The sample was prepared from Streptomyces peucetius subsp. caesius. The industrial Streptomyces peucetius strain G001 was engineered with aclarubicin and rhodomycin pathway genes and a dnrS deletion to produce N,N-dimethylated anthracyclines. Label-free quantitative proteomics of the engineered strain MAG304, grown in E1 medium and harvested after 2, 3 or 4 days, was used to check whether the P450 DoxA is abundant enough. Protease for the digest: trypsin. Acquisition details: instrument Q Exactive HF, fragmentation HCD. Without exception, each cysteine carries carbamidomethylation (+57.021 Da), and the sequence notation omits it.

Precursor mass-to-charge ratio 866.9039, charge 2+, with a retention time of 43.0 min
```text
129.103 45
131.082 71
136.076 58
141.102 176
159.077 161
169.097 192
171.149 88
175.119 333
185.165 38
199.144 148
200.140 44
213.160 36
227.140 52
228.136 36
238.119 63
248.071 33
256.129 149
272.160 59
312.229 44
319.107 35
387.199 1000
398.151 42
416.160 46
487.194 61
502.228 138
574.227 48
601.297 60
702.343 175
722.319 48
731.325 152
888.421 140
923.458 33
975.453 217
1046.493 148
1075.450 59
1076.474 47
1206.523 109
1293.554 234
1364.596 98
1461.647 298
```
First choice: SALPASCASWTVDPDR
Probability correct: 99%
Calculated mass: 1731.7886 Da; Intensity explained: 85%; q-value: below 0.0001; Measured neutral mass: 1731.793 Da; Stretches of unproven order: S1-A2, P14-D15
Marked peaks: 387.20 [y(3)] | 175.12 [y(1)] | 1461.65 [y(13)] | 1293.55 [y(11)] | 975.45 [y(8)] | 169.10 [internal-PA] | 141.10 [internal-PA-CO] | 702.34 [y(6)] | 159.08 [b(2)] | 731.33 [y(13)^2] | 256.13 [internal-PAS] | 1046.49 [y(9)] | 888.42 [y(7)] | 502.23 [y(4)] | 1206.52 [y(10)] | 1364.60 [y(12)] | 131.08 [a(2)] | 238.12 [internal-PAS-H2O] | 487.19 [internal-PASCA] | 601.30 [y(5)] | 272.16 [b(3)] | 722.32 [y(13)-H2O^2] | 574.23 [internal-PASCAS] | 416.16 [internal-PASC] | 319.11 [internal-ASC] | 248.07 [internal-SC]